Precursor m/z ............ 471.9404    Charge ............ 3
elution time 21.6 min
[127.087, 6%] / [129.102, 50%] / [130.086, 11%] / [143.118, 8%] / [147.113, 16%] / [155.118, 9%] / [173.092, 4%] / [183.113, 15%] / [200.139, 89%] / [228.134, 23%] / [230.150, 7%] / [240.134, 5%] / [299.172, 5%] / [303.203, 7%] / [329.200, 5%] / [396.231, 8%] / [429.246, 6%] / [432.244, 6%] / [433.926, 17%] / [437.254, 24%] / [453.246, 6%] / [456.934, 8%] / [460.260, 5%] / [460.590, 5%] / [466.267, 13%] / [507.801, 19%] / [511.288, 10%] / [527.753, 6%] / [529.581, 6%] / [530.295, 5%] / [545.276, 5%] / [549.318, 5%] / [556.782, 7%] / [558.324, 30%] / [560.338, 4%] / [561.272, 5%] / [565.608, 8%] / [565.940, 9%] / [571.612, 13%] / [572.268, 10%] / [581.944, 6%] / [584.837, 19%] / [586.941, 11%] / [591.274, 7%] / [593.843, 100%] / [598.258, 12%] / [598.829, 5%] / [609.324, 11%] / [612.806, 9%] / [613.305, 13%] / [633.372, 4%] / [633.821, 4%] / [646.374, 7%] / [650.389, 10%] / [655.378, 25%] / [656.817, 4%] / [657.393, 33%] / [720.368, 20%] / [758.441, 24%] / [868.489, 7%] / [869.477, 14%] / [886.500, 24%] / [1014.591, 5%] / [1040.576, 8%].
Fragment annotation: 147.113 -> y1, 303.203 -> y3, 432.244 -> y4, 560.338 -> y5, 657.393 -> y6, 329.200 -> y6++, 758.441 -> y7, 886.500 -> y8, 1014.591 -> y9, 507.801 -> y9++, 558.324 -> y10++, 593.843 -> y11++, 396.231 -> y11+++, 650.389 -> y12++, 433.926 -> y12+++, 228.134 -> b2, 299.172 -> b3, 129.102 -> y1-H2O, 130.086 -> y1-NH3, 868.489 -> y8-H2O, 869.477 -> y8-NH3, 549.318 -> y10-H2O++, 584.837 -> y11-H2O++, 511.288 -> b5-NH3, 200.139 -> a2, 466.267 -> parent-NH3+++, 173.092 -> int(AT), 230.150 -> int(TK), 429.246 -> int(ATKQ)
Possible peptides:
1. NLATKQTPKEGVK 99%
PTMs: none
Cleavages seen: 11 of 12
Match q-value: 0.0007
Protein: Succinate--CoA ligase [GDP-forming] subunit beta, mitochondrial (SUCLG2, Q96I99)
Organism: Homo sapiens
Residues the ladder does not order: G11-V12

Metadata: The sample originates from Homo sapiens. Conditions of this sample: extract: HLA-I bound peptides (immunoprecipitation). The analysis was done without digesting the sample with a protease. Fragment spectra were generated by HCD and measured on Orbitrap Fusion Lumos.